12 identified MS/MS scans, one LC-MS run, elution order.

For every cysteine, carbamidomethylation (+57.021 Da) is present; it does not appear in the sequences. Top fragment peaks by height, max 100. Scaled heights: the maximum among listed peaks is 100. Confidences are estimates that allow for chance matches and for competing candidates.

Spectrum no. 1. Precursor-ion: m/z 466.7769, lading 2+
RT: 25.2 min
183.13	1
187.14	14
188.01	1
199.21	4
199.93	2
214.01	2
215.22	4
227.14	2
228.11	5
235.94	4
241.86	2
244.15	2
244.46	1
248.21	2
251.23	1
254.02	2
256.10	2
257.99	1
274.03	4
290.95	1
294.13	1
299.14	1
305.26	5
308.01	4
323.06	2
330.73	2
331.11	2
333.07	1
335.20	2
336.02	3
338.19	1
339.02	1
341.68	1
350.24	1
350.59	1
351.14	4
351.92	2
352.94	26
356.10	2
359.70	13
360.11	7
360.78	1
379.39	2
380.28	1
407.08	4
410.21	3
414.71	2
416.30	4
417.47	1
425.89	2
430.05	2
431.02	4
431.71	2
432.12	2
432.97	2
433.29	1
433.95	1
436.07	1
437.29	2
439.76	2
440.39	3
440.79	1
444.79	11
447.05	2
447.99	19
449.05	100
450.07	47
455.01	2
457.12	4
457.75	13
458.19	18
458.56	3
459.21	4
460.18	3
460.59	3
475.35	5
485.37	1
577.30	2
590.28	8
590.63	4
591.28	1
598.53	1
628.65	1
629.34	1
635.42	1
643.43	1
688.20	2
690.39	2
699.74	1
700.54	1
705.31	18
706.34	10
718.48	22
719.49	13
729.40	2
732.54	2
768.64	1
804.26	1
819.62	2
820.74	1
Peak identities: a2 or y2-NH3 = 187.14 | b2 = 215.22 | y3 = 305.26 | y7 2+ = 359.70 | b4-H2O = 440.39 | precursor-H2O 2+ = 457.75 | y5 = 475.35 | y6 = 590.28 | y7 = 718.48 | y7 isotope = 719.49
Putative peptide: TLKDGITGK, confident

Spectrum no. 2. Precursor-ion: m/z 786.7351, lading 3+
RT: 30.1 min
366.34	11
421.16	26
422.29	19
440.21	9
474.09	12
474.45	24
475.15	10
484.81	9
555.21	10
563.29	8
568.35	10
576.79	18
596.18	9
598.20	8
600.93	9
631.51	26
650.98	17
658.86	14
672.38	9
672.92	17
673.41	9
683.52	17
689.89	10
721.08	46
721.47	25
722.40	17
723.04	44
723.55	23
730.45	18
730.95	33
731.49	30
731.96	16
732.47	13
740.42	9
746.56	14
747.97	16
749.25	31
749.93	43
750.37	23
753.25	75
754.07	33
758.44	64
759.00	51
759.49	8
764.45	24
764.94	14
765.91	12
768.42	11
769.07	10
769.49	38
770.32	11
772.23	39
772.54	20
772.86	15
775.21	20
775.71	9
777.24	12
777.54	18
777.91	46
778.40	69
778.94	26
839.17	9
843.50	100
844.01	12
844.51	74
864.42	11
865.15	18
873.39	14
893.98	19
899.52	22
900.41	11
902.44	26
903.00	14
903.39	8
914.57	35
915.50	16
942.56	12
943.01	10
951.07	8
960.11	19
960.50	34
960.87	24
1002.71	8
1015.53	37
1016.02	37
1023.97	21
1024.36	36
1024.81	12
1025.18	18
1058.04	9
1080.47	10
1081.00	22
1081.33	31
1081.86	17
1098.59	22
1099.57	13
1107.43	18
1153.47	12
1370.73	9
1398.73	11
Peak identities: b4 = 440.21 | b5 = 555.21 | y6 = 631.51 | b12 2+ = 658.86 | b6 = 683.52 | y20 3+ = 721.08 | b13 2+ = 723.04 | y14 2+ = 730.45 | y7 = 746.56 | y21 3+ = 753.25 | b14 2+ = 758.44 | y8 = 843.50 | b16 2+ = 864.42 | b8 = 899.52 | b8 isotope = 900.41 | y17 2+ = 902.44 | y9 = 914.57 | y9 isotope = 915.50 | b18 2+ = 942.56 | y18 2+ = 960.11 | y19 2+ = 1024.36
Putative peptide: TPIQDQTDSSKDKAPDGVTQVK, confident

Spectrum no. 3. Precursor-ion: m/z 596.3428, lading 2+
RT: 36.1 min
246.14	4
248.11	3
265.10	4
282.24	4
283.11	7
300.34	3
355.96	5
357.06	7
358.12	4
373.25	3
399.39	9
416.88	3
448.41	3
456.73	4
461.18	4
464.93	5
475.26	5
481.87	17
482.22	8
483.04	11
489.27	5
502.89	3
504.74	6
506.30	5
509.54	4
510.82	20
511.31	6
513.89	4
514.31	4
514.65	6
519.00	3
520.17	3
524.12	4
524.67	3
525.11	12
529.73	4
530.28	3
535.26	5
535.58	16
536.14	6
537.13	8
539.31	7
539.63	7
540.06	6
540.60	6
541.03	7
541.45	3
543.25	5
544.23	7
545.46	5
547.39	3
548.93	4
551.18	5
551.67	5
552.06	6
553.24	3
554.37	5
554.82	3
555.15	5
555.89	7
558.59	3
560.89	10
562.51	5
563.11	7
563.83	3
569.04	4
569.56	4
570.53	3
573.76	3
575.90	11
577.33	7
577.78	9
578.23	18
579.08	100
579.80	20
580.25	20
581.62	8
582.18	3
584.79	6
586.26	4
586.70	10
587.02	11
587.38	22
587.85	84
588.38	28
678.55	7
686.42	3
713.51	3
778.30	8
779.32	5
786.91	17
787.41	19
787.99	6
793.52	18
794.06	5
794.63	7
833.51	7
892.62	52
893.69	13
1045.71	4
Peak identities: y2 = 246.14 | b3-H2O = 282.24 | b3 = 300.34 | b4 = 399.39 | y4 = 506.30 | y9 2+ = 510.82 | b5 = 514.31 | y6 = 678.55 | b7 = 686.42 | y7 = 793.52 | b8 = 833.51 | y8 = 892.62 | y8 isotope = 893.69 | b10 = 1045.71
Putative peptide: NGKVDTAFIVK, confident

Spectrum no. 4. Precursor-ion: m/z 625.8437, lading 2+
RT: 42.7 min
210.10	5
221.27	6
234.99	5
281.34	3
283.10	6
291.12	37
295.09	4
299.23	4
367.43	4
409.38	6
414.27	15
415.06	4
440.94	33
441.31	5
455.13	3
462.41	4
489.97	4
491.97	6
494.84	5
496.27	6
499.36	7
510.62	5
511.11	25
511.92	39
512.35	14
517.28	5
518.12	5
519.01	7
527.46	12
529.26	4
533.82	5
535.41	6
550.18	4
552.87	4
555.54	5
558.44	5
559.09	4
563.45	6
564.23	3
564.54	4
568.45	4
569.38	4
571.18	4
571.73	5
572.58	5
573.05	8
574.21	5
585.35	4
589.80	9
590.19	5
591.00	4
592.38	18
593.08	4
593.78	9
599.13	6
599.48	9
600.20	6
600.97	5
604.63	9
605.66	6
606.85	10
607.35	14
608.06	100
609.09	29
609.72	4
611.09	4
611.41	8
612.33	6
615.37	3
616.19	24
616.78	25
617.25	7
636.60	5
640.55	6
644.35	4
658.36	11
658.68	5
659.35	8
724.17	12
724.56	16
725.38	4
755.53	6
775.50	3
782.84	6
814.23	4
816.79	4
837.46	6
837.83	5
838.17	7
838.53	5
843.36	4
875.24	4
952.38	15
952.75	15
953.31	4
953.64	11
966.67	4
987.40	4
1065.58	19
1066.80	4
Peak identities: b3-H2O = 281.34 | b3 = 299.23 | y3 = 409.38 | b4 = 414.27 | y4 = 496.27 | b5 = 527.46 | y5 = 611.41 | precursor-H2O 2+ = 616.78 | b6 = 640.55 | y6 = 724.56 | y6 isotope = 725.38 | b7 = 755.53 | y7 = 837.46 | y8 = 952.75 | y9 = 1065.58
Putative peptide: GKIDLIDSYAR, fairly confident

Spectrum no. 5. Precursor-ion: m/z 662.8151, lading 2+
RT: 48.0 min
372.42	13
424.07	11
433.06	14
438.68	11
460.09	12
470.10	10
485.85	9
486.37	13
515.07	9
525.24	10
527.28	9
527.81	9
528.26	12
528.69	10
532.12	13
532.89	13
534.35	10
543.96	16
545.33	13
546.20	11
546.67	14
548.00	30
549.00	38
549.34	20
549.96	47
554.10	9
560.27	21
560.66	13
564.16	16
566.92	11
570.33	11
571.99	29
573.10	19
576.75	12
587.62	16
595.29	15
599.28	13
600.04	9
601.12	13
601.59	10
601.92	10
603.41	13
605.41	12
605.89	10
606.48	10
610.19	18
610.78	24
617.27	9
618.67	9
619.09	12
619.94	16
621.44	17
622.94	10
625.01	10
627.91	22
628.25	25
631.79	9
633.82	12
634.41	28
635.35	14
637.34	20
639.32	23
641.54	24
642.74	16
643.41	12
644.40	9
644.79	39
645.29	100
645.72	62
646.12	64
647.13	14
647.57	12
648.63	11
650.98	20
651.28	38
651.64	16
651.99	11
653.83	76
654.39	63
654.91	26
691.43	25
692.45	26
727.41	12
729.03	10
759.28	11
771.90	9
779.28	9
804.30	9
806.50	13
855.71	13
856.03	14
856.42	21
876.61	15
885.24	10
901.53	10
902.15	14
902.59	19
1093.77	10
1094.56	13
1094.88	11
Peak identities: y5 = 560.27 | b6 = 634.41 | b6 isotope = 635.35 | precursor-H2O 2+ = 653.83 | y6 = 691.43
Putative peptide: CASMAIMTLNGR, fairly confident

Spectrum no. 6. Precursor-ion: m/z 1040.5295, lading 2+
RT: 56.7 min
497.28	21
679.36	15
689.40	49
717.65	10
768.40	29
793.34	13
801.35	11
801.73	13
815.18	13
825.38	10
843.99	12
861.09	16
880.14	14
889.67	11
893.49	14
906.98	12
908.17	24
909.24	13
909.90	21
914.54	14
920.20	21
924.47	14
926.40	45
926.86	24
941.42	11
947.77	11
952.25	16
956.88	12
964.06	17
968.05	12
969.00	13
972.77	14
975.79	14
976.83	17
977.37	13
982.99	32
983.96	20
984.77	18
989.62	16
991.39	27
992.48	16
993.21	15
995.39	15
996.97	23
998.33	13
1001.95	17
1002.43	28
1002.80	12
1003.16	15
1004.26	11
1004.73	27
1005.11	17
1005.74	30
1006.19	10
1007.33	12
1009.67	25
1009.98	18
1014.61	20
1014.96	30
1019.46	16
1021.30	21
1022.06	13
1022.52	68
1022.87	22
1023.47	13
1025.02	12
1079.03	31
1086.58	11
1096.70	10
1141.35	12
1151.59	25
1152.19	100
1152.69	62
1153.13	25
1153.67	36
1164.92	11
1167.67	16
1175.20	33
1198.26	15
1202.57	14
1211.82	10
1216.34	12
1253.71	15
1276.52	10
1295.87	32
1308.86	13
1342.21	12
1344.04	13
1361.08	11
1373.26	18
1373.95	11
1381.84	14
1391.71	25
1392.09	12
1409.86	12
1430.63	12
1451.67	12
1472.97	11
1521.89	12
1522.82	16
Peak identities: y7 = 689.40 | b8-NH3 = 768.40 | y10 = 1004.73 | y11 = 1167.67 | y12 = 1295.87 | b13 = 1391.71 | y14 = 1521.89
Putative peptide: NGSTQALIQYSDIPTAAMAK, fairly confident

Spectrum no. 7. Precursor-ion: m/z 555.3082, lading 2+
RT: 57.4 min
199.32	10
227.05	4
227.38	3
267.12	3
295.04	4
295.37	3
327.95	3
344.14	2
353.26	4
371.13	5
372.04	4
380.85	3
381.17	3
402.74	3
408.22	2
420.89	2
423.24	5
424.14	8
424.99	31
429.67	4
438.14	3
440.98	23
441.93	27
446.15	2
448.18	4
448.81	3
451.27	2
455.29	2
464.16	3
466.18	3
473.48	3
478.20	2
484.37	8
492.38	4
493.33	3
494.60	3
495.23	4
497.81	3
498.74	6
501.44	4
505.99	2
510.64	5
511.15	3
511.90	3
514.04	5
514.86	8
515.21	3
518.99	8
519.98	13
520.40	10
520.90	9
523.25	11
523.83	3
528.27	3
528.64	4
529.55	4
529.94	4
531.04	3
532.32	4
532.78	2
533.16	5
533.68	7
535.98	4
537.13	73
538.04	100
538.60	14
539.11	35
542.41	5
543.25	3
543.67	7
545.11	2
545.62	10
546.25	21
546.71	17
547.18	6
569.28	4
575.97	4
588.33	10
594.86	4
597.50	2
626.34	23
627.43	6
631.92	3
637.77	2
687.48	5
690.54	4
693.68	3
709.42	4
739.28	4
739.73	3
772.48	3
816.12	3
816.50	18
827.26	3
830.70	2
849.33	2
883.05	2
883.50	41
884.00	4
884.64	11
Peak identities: a2 = 199.32 | b4-H2O = 353.26 | y3 = 381.17 | b5 = 484.37 | b6-H2O = 523.25 | precursor-H2O 2+ = 546.25 | y5 = 569.28 | y6 = 626.34 | y6 isotope = 627.43 | y9 = 883.50
Putative peptide: LLGSLGGMFSK, fairly confident

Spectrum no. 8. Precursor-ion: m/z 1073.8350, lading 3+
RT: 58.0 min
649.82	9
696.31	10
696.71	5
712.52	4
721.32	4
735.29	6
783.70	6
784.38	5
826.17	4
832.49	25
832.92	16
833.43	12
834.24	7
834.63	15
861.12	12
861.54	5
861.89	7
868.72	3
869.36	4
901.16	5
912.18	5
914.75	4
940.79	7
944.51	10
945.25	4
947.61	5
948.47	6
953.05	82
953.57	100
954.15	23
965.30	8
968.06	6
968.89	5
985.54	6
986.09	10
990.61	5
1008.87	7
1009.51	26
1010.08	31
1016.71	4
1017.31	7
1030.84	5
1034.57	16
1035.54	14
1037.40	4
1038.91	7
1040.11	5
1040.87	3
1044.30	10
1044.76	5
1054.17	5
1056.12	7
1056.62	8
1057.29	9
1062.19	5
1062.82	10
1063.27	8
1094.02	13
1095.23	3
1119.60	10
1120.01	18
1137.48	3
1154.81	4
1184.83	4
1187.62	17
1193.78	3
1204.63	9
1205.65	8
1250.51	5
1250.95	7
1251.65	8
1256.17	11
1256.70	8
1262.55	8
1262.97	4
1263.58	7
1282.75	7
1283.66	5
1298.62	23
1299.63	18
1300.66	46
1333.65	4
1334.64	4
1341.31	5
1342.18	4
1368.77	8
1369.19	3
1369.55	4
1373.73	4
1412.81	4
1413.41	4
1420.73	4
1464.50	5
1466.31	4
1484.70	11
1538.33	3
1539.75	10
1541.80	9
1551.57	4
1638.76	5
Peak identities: b6 = 696.31 | y7 = 834.63 | y8 = 947.61 | y18 2+ = 985.54 | y9 or b10 = 1034.57 | y11-NH3 = 1187.62 | y11 = 1204.63 | y11 isotope = 1205.65 | b12 = 1250.51 | y12 = 1333.65 | y12 isotope = 1334.64 | y13 = 1420.73 | y15 = 1638.76
Putative peptide: FSYAARPPSGSEPSFSMSEGLSLDENSLEK, fairly confident

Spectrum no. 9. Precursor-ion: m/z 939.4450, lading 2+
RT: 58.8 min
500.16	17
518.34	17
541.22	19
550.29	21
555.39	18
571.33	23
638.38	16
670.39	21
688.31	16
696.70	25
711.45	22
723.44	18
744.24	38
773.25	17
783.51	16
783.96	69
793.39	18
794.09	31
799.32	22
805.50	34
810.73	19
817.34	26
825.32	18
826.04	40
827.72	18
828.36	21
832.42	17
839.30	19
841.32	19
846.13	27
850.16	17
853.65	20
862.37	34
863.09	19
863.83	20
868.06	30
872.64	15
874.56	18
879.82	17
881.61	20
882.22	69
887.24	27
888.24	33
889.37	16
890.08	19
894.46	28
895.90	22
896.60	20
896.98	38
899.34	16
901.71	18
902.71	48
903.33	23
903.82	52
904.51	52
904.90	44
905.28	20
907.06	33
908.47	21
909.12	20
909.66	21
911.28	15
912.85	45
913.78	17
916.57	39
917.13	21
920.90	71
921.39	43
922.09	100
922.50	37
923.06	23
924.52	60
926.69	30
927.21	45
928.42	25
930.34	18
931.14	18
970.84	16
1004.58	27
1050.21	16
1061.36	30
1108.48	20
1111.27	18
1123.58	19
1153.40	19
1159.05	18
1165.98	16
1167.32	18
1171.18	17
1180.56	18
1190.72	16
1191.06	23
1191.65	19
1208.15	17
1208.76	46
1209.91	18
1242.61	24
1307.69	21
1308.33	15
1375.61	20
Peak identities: b6 = 571.33 | b7 = 670.39 | b8-H2O = 799.32 | b8 = 817.34 | b9 = 874.56 | precursor-H2O 2+ = 930.34 | y8 = 1004.58 | y9 = 1061.36 | y10 = 1208.76 | y10 isotope = 1209.91 | y11 = 1307.69
Putative peptide: SPISADVFGSACYTFQK, fairly confident

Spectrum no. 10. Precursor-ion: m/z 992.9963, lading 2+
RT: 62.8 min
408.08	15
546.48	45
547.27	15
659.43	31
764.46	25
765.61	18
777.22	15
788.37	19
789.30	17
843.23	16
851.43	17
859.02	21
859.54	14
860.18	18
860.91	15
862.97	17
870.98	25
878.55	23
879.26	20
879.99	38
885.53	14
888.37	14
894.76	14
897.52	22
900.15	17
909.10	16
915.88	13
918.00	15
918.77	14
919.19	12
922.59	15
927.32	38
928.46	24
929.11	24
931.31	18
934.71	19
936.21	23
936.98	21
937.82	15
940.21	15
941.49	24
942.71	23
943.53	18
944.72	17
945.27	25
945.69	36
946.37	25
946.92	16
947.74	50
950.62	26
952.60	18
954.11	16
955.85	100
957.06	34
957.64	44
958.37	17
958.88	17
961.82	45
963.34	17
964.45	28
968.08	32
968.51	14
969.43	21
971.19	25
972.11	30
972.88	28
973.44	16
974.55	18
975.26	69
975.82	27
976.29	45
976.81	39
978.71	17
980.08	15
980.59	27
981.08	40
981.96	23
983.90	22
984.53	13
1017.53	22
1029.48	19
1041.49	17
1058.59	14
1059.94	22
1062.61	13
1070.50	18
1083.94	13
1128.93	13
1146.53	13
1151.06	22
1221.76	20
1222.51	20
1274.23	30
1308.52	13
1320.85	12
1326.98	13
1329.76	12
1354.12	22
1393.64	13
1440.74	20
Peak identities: y6 = 546.48 | y7 = 659.43 | b7 = 764.46 | y8 = 788.37 | b8 = 927.32 | b8 isotope = 928.46 | y18 2+ = 957.64 | b9 = 1041.49 | y11 = 1058.59 | y12 = 1221.76 | y13 = 1320.85
Putative peptide: ALAYDMVYNGVEIGGGSLR, fairly confident

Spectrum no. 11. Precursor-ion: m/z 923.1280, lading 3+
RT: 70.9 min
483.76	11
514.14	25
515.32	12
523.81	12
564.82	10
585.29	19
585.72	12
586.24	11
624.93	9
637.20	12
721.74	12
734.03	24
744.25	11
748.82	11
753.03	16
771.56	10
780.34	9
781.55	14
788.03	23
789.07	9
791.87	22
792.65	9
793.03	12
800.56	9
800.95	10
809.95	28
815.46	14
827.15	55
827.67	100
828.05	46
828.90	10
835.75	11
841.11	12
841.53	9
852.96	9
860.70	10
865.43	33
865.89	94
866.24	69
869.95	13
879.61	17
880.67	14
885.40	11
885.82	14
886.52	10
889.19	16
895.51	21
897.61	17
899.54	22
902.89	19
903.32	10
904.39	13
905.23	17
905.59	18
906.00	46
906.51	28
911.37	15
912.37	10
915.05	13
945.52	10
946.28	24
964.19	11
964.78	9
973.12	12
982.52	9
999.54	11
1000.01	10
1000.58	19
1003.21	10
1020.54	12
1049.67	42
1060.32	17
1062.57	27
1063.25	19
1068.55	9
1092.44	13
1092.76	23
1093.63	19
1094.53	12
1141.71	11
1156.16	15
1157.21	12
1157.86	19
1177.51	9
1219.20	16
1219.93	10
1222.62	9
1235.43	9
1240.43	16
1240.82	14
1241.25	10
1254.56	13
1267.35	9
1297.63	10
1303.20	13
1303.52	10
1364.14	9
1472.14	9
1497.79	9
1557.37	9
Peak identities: b5 = 514.14 | b5 isotope = 515.32 | b6 = 585.29 | y7 = 780.34 | y26 3+ or b18-H2O 2+ = 827.15 | y27 3+ = 865.89 | y8 = 879.61 | b11 = 1000.58 | y22 2+ = 1092.44 | y24 2+ = 1156.16 | y26 2+ = 1240.43 | y27 2+ = 1297.63
Putative peptide: (ac)-MDPAGASVASAIGGEGEKFAVGNIYSVK, fairly confident

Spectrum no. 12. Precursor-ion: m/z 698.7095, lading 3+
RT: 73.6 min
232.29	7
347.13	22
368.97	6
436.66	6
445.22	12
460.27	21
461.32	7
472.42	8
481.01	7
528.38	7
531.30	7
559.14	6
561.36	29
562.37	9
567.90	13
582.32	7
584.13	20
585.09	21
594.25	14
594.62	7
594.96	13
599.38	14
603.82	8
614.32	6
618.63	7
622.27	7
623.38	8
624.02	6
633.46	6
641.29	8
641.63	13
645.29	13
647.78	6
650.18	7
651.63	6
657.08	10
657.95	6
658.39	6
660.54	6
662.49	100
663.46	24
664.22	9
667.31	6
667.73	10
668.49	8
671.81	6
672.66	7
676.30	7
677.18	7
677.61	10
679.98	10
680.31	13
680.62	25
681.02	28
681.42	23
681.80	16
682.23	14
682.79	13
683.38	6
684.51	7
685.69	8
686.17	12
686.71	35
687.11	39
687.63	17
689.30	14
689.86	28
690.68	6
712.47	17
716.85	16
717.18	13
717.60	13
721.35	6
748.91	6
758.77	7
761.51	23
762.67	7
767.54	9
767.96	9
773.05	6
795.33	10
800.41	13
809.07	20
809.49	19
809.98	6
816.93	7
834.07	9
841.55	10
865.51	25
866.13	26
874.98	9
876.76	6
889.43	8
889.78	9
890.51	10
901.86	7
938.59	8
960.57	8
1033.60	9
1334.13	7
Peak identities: y2 = 232.29 | y3 = 347.13 | y4 = 460.27 | y4 isotope = 461.32 | b5 = 528.38 | y10 2+ = 531.30 | y5 = 561.36 | y5 isotope = 562.37 | b11 2+ = 567.90 | b6 = 599.38 | y12 2+ = 641.63 | b13-H2O 2+ = 658.39 | y6 = 662.49 | y6 isotope = 663.46 | b13 2+ = 667.73 | a7 = 684.51 | b7 = 712.47 | b14 2+ = 716.85 | y7 = 761.51 | y7 isotope = 762.67 | b15 2+ = 767.54 | b16-H2O 2+ = 809.07 | y16 2+ = 841.55 | b17-H2O 2+ = 865.51 | y8 = 889.43 | y9 = 960.57 | b10 = 1033.60
Putative peptide: ISLVDALTGYTAQVTTLDGR, confident

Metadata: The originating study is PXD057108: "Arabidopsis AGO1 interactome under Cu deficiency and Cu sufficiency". Sampled organism(s): Arabidopsis thaliana. The study searches for proteins interacting with ARGONAUTE 1 (AGO1) in Arabidopsis seedlings grown under copper deficiency or copper sufficiency. Twin-Strep-tagged AGO1 complexes from independent transgenic lines were affinity purified and identified by tandem MS, with a TST-GFP line as a control for nonspecific binding. Conditions of this sample: strain: Col-0; material: seedlings; time: 12 days growth; extract: Strep-Tactin affinity purification of TST-AGO1 complexes. The peptides come from proteins digested with trypsin. Fragmentation was carried out by CID, with Orbitrap Fusion as the instrument. Fragments were measured at unit resolution, so match them within 0.5 m/z.